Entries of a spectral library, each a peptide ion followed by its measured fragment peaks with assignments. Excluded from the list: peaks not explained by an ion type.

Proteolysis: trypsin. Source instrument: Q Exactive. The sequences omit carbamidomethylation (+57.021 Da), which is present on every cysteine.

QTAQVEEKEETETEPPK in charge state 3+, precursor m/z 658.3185
147.11	14	y1
200.10	10	int AQ
212.10	8	b2-H2O
213.09	6	b2-NH3
226.16	4	y2-H2O
244.17	21	y2
301.15	9	b3
323.21	4	y3-H2O
341.22	100	y3
400.22	6	int TAQV
411.20	7	b4-H2O
425.20	20	int TEPP
510.27	7	b5-H2O
571.31	4	y5
639.31	11	b6-H2O
768.35	7	b7-H2O
801.40	17	y7
930.45	20	y8
1059.48	24	y9
1544.74	10	y13
Assignment confidence: 99%

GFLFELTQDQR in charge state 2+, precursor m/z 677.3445
102.05	10	imm E
120.08	100	imm F
175.12	38	y1
177.10	60	a2
205.10	49	b2
215.14	8	int LT
233.16	13	int FL-CO
243.13	8	int EL
244.09	7	int QD
249.12	11	int FE-CO
261.16	12	int FL
277.12	20	int FE
286.15	7	y2-NH3
303.18	88	y2
318.18	9	b3
390.20	12	int LFE
546.26	8	y4
647.31	51	y5
760.39	32	y6
889.43	45	y7
1036.50	62	y8
Assignment confidence: 99%